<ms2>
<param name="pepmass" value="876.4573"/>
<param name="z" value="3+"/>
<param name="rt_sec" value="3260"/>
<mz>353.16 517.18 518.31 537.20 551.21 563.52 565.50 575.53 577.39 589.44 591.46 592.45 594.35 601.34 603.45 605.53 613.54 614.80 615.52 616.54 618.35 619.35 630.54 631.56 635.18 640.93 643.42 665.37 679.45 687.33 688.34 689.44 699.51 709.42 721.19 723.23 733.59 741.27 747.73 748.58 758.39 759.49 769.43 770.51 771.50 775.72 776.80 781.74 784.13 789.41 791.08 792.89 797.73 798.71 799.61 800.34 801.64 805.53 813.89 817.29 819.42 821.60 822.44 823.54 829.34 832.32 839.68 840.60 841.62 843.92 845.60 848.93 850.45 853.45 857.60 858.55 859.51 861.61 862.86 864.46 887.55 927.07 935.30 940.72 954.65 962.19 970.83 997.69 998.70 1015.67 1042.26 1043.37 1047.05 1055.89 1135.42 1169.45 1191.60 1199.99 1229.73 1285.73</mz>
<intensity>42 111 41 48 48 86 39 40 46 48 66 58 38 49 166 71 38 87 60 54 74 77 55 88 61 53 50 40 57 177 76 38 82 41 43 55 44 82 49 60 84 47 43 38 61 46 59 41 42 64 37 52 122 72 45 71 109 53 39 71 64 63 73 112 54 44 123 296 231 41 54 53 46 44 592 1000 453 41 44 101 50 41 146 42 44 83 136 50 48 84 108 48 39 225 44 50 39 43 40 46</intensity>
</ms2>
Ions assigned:
* 517.18 = y4+
* 687.33 = y6+
* 758.39 = y7+
* 887.55 = y8+
* 1015.67 = y9+
* 1229.73 = y11+
* 857.60 = y15++
* 601.34 = b5+
* 1042.26 = b9+
* 935.30 = b16++
* 970.83 = b17++
* 1055.89 = b19++
* 962.19 = b17-H2O++
* 741.27 = y7-NH3+ or b13-H2O++
* 518.31 = y4+ M+1
* 688.34 = y6+ M+1
* 759.49 = y7+ M+1
* 1043.37 = b9+ M+1
Assignment: RVEESVVN[Deamidated]QGWITLQEAGINLDR (confidence 0.70); or RVEESVVNQ[Deamidated]GWITLQEAGINLDR (confidence 0.15)
These differ only in where the modification sits.
Protein match: Bifunctional ligase/repressor BirA (birA, P06709)
Position in protein: 213-235

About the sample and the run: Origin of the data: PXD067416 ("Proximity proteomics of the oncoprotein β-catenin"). Taxonomy: Homo sapiens. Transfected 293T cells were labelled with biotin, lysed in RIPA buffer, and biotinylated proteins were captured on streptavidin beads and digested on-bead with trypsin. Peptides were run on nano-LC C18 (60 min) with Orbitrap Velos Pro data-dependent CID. Experimental condition: strain: HEK293T; material: cells, streptavidin pull-down of biotinylated proteins; treatment: biotin; dose: 50 µM biotin; time: 18 h biotin labelling; medium: DMEM with 10% fetal bovine serum. The digest was prepared with trypsin. Fragmentation was carried out by CID, with LTQ Orbitrap Velos as the instrument. MS2 resolution: low (0.5 m/z tolerance).